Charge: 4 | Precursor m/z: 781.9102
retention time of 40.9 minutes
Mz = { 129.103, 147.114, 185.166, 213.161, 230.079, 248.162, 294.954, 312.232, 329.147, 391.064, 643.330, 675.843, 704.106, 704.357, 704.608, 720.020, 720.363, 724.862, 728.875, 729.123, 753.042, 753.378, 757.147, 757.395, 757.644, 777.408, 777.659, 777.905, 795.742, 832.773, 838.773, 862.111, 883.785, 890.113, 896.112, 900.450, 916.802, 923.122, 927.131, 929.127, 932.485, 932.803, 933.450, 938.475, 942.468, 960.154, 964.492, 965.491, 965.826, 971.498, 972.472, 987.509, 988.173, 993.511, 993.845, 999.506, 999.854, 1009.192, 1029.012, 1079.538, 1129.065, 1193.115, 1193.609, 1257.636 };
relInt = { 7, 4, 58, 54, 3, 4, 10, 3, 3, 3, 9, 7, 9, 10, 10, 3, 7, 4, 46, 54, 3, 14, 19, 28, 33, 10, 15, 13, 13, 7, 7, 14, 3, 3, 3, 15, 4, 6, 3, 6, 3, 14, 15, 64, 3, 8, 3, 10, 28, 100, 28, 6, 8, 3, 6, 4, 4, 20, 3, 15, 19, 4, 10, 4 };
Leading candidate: VLVNDAQKVTEGQQERLERQHWTMTK (90%)
Modifications: none
Error: +7.5 ppm
Cleavages seen: 12 of 25
Protein match: Transcription intermediary factor 1-beta (TRIM28, Q13263)
Species: Homo sapiens
Measured neutral mass: 3123.612 Da
Stretches of unproven order: A6-Q7, G12-M24
Ions assigned:
129.103,y_1-18
147.114,y_1
185.166,a_2
213.161,b_2
230.079,internal ND
248.162,y_2
312.232,b_3
329.147,internal VND
643.330,y_15^3
704.106,y_23^4
704.357,y_23^4 iso1
704.608,y_23^4 iso2
720.020,y_17^3
728.875,y_24^4
729.123,y_24^4 iso1
753.042,y_18^3
757.147,y_25^4
757.395,y_25^4 iso1
757.644,y_25^4 iso2
777.408,p-18^4
777.659,p-17^4
777.905,p-17^4 iso1
795.742,y_19^3
862.111,y_21^3
900.450,y_22^3
938.475,y_23^3
964.492,y_15^2
971.498,y_24^3
993.511,b_25^3
993.845,b_25^3 iso1
1009.192,y_25^3
1029.012,y_16^2
1079.538,y_17^2
1129.065,y_18^2
1193.115,y_19^2

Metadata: Sample organism: Homo sapiens. The protease here was trypsin. Dissociation method: HCD.